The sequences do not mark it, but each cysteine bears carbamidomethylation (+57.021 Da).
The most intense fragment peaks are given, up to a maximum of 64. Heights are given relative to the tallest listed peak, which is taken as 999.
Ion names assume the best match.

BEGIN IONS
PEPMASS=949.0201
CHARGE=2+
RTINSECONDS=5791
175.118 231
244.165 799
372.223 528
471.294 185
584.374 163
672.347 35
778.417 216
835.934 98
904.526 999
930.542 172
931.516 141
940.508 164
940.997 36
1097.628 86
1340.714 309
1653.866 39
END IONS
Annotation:
244.165,y2
372.223,y4
471.294,y5
584.374,y6
672.347,b6
778.417,y15^2
835.934,y16^2
940.508,parent-NH3^2
1097.628,y11
1340.714,y13
1653.866,b16
Peptide: ILDSKDQNTQAVLVGAPK, 99%
Formula: C82H141N23O28
Mass error: -3.2 ppm
Share of listed intensity explained: 62%
Bond coverage: 9 of 17
Source protein: Histidine--tRNA ligase (hisS, Q88PJ6)
Position in protein: 208-225
Taxon: Pseudomonas putida

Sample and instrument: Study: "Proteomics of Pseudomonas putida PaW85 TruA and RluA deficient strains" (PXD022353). Species: Pseudomonas putida KT2440. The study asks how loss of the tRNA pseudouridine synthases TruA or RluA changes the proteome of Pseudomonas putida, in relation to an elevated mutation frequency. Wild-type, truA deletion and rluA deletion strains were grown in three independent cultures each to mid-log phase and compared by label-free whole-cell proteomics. Sample details: strain: PaW85 (KT2440 isogenic); material: whole cells; genotype: rluA deletion; medium: M9 glucose + casamino acids; time: mid-log phase. Enzyme: trypsin. Run on LTQ Orbitrap XL.